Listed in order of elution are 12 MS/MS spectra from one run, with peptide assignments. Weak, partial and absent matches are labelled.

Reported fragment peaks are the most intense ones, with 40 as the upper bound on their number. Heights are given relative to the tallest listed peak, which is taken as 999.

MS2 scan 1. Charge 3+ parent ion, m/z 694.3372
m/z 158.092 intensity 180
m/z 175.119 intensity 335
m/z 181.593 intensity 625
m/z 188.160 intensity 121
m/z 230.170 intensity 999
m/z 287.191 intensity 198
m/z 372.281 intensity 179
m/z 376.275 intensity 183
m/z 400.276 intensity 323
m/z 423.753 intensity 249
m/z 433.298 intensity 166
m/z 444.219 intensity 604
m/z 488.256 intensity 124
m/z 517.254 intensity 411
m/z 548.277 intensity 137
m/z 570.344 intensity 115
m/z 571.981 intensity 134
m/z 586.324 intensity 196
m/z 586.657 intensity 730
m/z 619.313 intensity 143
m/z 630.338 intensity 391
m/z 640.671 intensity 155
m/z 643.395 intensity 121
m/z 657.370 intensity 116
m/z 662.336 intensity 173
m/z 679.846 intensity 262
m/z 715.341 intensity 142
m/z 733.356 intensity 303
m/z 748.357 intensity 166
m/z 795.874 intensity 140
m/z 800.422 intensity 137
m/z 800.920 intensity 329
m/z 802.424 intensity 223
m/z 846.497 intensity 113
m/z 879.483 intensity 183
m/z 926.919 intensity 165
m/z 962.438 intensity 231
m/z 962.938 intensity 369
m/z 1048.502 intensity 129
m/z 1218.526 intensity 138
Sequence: [+229.1629]-EESGTISDREEAGATSGR
Conf.: 90%
Mass error: +1.3 ppm
Intensity explained: 33%
Bond coverage: 8 of 17
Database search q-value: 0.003
Peak annotations:
y1-NH3 158.092
y1 175.119
intact tag 230.170
b2 488.256
y10 2+ 517.254
y6 548.277
y7 619.313
b5-H2O 715.341
b5 733.356
y8 748.357
b13 2+ 795.874
b8 1048.502
y12-NH3 1218.526

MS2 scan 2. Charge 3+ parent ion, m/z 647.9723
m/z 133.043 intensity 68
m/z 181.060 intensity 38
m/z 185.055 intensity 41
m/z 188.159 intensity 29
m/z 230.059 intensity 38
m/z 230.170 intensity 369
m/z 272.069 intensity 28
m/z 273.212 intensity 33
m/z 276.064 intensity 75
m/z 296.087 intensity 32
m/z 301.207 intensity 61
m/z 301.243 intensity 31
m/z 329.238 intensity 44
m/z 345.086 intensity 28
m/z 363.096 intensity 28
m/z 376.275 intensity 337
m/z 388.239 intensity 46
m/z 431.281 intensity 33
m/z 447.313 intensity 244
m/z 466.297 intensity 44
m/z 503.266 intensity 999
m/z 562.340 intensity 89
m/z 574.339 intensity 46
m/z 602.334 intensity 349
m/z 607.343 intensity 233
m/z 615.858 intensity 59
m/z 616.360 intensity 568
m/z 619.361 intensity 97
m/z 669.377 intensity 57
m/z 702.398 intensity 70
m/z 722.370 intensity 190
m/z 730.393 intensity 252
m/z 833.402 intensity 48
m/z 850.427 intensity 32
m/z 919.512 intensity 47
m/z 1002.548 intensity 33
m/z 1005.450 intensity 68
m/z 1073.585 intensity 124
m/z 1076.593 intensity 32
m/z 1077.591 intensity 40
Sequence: no peptide assigned

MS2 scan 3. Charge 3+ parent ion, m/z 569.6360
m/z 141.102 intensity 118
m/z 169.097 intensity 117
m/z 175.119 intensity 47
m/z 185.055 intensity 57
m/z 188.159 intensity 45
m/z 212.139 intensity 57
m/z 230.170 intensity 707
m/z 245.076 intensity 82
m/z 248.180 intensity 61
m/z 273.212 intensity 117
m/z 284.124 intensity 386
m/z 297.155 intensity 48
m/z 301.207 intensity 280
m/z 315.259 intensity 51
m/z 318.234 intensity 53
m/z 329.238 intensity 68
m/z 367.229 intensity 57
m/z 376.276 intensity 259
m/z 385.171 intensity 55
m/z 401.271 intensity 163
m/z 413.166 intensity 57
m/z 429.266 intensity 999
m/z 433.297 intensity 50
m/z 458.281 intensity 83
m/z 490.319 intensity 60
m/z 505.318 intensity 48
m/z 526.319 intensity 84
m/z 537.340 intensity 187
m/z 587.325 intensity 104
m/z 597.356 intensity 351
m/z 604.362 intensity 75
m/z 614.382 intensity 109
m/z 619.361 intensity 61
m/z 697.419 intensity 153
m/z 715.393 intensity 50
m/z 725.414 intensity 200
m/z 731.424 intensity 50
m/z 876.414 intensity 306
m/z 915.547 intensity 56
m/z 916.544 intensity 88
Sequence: [+229.1629]-VEESSDVQNNK[+229.1629]
Conf.: 95%
Mass error: -1.6 ppm
Intensity explained: 29%
Bond coverage: 7 of 10
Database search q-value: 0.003
Peak annotations:
intact tag 230.170
b1 329.238
y1 376.276
b2 458.281
y2 490.319
b3 587.325
y3 604.362
y4-NH3 715.393
b6 876.414

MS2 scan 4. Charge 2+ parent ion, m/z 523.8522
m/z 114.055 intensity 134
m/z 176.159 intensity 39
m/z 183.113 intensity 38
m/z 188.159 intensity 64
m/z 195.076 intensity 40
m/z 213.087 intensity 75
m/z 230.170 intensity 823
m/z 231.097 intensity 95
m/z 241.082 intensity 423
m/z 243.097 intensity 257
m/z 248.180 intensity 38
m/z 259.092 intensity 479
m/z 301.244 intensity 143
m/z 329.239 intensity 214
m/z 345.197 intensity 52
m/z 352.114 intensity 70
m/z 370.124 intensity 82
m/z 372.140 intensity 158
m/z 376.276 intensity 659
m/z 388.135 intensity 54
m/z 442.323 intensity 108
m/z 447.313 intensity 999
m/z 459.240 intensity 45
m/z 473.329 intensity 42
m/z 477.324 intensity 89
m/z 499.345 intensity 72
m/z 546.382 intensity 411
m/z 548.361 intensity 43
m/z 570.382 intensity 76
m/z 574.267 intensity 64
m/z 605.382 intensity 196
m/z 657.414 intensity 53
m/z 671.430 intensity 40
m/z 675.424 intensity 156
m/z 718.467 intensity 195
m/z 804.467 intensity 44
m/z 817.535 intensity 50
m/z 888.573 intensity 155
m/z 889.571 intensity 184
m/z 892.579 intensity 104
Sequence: [+229.1629]-VLGLFLR
Conf.: 25%
Could also be: other (75%)
Peak annotations:
intact tag 230.170
a1 301.244
b1 329.239
b2 442.323
b3 499.345
y4 548.361
y5 605.382
y6 718.467

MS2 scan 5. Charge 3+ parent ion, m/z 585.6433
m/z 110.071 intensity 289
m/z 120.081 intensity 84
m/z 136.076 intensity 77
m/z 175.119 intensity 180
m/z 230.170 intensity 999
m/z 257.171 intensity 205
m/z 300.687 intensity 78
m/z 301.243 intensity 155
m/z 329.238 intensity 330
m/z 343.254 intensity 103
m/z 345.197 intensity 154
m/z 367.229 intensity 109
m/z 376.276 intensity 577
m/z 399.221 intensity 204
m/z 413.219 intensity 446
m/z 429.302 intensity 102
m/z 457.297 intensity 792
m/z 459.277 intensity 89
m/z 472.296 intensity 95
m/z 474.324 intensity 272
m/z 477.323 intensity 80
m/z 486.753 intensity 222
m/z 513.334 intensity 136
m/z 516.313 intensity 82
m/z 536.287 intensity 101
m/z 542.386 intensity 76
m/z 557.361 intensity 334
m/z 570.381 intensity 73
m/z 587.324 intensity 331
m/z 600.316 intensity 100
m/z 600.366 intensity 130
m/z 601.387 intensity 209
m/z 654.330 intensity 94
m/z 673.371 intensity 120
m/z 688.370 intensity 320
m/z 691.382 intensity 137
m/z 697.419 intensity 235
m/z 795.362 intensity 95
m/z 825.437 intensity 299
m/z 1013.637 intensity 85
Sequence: [+229.1629]-SLSSSVVAPSYASDR
Conf.: 60%
Could also be: other (40%)
Peak annotations:
Imm-Y 136.076
y1 175.119
intact tag 230.170
b5-H2O 673.371
b5 691.382
y7 795.362

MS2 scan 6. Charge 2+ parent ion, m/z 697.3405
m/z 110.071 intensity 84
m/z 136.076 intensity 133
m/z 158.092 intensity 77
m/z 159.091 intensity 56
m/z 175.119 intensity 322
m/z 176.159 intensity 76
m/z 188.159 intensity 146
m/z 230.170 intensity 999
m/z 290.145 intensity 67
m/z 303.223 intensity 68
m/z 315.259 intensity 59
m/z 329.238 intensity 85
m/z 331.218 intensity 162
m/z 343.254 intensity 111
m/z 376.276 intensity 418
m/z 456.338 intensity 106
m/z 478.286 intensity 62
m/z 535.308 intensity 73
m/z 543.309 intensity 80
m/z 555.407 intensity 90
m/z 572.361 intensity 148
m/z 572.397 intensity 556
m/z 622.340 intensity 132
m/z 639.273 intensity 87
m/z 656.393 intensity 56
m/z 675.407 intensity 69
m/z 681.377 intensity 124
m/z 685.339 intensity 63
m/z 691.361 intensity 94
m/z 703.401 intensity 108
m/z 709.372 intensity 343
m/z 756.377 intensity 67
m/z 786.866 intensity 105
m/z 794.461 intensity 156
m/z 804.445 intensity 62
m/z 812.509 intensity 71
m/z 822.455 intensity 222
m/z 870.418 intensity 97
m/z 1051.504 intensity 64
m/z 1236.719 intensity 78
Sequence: [+229.1629]-YYEANYWR
Conf.: 75%
Could also be: other (25%)
Peak annotations:
Imm-Y 136.076
y1-NH3 158.092
Imm-W 159.091
y1 175.119
intact tag 230.170
b3 685.339
b4 756.377
b5 870.418
Apparently also in the isolation window: [+229.1629]-TFGSSLPVK[+229.1629]/2 at m/z 697.43, with y1 376.276, b2 478.286, b3 535.308, y3 572.397, b4 622.340, b5 709.372, b6 822.455

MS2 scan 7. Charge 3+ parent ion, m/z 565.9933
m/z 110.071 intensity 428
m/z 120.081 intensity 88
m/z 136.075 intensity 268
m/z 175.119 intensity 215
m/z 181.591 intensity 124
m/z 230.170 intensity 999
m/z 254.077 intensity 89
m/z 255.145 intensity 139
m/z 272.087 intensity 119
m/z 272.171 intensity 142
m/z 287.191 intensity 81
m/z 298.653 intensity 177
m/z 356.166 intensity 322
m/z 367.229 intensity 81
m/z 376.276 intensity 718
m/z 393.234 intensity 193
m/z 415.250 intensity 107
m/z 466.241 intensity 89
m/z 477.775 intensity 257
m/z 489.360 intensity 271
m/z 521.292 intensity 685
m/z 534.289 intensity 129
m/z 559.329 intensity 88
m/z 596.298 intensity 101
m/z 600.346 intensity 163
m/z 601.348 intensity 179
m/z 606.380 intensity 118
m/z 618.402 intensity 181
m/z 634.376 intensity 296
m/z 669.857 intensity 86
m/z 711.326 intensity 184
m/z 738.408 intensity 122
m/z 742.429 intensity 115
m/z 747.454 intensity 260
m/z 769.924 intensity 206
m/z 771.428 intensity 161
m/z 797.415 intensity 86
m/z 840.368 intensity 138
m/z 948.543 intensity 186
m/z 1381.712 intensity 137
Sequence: unassigned

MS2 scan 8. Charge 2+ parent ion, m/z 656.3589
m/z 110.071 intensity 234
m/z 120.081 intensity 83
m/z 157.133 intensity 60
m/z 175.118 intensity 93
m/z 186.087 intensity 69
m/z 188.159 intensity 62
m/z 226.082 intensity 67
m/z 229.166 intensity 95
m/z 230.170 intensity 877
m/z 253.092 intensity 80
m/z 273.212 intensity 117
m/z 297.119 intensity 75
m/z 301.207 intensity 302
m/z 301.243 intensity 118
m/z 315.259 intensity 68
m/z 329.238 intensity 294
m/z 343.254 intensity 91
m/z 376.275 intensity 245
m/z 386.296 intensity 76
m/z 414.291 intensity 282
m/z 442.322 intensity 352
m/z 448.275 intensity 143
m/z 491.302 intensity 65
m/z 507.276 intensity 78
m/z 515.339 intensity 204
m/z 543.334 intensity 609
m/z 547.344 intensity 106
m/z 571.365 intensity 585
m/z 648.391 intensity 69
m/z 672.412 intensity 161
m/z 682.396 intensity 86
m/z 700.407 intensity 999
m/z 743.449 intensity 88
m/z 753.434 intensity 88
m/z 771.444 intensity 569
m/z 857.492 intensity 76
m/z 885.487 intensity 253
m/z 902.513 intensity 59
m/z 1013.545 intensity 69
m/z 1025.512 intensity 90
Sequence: unassigned

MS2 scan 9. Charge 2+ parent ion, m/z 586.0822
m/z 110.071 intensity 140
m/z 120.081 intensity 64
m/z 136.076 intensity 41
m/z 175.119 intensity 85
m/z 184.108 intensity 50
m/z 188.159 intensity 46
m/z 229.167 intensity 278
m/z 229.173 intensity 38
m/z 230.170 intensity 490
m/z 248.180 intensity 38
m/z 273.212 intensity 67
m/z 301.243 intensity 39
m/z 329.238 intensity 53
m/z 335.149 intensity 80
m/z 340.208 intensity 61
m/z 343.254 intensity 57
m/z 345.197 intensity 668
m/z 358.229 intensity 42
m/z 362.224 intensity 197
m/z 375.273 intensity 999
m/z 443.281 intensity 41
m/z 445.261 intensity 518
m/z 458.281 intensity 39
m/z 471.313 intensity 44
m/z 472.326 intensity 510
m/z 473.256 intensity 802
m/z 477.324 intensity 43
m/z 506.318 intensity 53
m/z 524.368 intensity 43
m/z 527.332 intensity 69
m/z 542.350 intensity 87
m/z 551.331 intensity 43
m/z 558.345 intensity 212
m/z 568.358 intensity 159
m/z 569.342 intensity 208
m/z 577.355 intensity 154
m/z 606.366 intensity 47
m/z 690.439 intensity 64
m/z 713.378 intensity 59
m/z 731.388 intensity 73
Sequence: not identified

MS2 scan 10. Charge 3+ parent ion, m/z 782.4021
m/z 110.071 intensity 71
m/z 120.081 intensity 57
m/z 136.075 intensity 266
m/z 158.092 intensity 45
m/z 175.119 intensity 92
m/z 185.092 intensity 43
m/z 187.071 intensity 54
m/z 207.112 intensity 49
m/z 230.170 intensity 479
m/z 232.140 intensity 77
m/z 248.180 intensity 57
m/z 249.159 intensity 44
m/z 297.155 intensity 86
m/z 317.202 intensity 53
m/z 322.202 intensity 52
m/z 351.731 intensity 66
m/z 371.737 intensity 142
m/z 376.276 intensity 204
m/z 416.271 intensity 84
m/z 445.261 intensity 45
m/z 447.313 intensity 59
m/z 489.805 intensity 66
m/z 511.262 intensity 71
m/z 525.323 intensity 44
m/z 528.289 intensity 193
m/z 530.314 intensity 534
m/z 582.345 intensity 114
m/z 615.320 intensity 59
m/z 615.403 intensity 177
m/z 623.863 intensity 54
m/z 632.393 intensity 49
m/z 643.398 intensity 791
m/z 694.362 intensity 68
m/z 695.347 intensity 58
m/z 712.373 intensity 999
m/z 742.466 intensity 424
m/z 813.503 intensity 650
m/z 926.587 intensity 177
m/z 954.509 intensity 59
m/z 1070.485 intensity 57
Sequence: unidentified

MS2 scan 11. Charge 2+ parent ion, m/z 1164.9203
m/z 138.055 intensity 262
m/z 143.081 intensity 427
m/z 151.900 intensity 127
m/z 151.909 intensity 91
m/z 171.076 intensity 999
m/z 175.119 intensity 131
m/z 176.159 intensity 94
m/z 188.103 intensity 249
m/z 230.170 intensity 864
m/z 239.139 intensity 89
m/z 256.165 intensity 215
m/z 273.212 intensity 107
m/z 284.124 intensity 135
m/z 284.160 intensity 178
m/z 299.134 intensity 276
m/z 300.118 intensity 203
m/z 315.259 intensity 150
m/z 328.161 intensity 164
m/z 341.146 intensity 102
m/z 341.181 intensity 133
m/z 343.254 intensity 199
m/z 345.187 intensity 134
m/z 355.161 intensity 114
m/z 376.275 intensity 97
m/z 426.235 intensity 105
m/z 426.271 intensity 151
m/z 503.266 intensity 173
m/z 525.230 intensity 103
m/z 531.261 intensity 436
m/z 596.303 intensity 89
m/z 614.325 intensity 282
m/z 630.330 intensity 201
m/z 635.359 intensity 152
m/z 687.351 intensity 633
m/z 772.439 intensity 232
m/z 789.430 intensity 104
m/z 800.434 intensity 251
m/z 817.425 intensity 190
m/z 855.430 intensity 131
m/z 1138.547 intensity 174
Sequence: no confident match

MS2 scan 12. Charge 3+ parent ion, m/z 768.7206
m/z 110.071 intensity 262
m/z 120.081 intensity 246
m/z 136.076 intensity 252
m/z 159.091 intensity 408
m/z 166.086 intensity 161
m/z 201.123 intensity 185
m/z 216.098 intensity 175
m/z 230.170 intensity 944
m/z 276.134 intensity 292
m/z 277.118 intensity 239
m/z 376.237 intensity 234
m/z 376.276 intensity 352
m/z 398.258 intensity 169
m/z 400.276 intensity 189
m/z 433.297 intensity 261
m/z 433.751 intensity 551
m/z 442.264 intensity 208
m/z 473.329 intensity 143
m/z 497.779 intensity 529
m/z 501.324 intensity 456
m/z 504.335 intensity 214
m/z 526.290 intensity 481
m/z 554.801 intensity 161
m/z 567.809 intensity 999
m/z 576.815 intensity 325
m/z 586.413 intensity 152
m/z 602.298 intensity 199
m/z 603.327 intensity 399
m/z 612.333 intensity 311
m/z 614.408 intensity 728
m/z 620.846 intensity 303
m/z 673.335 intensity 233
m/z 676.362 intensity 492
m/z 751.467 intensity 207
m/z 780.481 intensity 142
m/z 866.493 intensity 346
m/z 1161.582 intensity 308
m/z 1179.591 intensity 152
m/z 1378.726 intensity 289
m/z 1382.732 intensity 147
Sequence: not identified

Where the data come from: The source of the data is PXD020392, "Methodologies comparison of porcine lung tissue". The sample analysed here came from Sus scrofa domesticus. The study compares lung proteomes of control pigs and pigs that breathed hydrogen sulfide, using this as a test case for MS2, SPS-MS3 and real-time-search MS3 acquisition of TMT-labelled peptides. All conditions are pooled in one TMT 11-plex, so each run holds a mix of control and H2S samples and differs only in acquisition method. Conditions of this sample: material: lung tissue; tmt mix: control and hydrogen sulfide inhalation lung samples; fraction: fraction 4. Digestion was done with trypsin. Mass spectrometer: Orbitrap Fusion Lumos. Fragmentation method: HCD.